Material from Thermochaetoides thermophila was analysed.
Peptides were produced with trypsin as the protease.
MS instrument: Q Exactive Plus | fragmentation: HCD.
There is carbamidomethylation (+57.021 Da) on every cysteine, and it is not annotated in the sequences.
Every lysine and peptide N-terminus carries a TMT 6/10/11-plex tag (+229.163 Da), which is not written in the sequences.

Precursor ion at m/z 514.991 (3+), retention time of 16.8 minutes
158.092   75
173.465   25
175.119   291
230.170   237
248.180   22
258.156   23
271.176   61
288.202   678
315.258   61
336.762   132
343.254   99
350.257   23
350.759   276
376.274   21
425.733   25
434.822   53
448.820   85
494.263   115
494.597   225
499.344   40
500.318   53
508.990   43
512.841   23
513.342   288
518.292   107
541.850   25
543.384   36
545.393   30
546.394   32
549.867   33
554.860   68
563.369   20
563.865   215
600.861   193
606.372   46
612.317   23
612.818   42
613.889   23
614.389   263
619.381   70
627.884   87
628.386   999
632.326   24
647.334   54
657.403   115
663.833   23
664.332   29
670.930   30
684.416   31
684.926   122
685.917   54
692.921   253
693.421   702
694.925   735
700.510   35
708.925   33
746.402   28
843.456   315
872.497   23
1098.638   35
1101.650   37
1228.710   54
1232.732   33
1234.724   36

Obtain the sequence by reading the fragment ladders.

Taking the precursor at m/z 514.991 with its charge of 3+, we get a neutral mass of 1541.951 Da.

y ions read from the C-terminal end; the starting point is water plus a proton (19.018):
y1 175.119: +156.101 = R
y2 288.202: +113.083 = L/I
y4 518.292: +230.090 = maybe E + T, or M + V; order not shown
y5 647.334: +129.042 = E
y6 746.402: +99.068 = V
y7 843.456: +97.054 = P
Delta (MH+ - last y): 699.50 = maybe K(+229.16) + L/I, after taking off the terminal +229.16; order not shown

b ions in order from the N-terminus, measured from a proton (1.007):
b1 343.254: +342.247 = L/I with the terminal +229.16
b2 700.510: +357.256 = K(+229.16)

Reading, N- to C-terminus: LKPVE[230.090]LR (unresolved stretches are given as masses). L = Leu or Ile.

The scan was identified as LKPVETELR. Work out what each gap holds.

TE weighs 230.090, for the gap of 230.090.
Calculated mass 1541.955 Da; observed 1541.951 Da.

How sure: 0.99
Peak labels: 175.119: y1, 288.202: y2, 518.292: y4, 647.334: y5, 746.402: y6, 843.456: y7, 600.861: y8++, 343.254: b1, 700.510: b2, 350.759: b2++, 448.820: b4++, 513.342: b5++, 563.865: b6++, 628.386: b7++, 684.926: b8++, 158.092: y1-NH3, 271.176: y2-NH3, 554.860: b6-H2O++, 619.381: b7-H2O++, 315.258: a1, 508.990: prec-H2O+++, 230.170: cleaved tag